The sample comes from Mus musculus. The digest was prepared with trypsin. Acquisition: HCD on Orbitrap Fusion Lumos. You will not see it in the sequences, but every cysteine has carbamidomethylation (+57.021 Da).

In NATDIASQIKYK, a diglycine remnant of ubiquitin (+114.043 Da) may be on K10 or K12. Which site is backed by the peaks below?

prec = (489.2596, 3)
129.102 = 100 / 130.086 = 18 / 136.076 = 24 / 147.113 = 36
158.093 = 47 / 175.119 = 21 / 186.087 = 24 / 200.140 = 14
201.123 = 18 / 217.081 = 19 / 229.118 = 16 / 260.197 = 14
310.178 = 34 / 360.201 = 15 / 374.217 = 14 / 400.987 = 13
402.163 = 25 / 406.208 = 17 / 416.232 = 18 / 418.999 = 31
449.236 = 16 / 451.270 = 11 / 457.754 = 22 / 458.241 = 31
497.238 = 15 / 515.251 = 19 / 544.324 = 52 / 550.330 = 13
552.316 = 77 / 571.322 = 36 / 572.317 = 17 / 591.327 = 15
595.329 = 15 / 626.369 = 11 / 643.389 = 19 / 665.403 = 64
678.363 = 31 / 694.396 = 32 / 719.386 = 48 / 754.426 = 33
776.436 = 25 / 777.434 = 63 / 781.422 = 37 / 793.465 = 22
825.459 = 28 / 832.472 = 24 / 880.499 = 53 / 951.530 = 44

Putting the modification on K10 matches y1 at 147.113 and y2 at 310.178; putting it on K12 does not. It is on K10, making the peptide NATDIASQIK[+114.0429]YK.

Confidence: confident, 99%
Annotation: y1-H2O (129.102); y1-NH3 (130.086); Imm-Y (136.076); y1 (147.113); a2 (158.093); b2 (186.087); y2 (310.178); b4 (402.163); b5-H2O (497.238); b5 (515.251); y3 (552.316); internal SQIK[+114.0429] (571.322); y4 (665.403); y5-NH3 (776.436); y5 (793.465); y6 (880.499); y7 (951.530)
Probably co-isolated: TRPTVAAGAVGLAQR, 3+, precursor 489.95. Ions: y1 (175.119); y3 (374.217); y5 (544.324); b6 (626.369); y6 (643.389); b8 (754.426); b9 (825.459)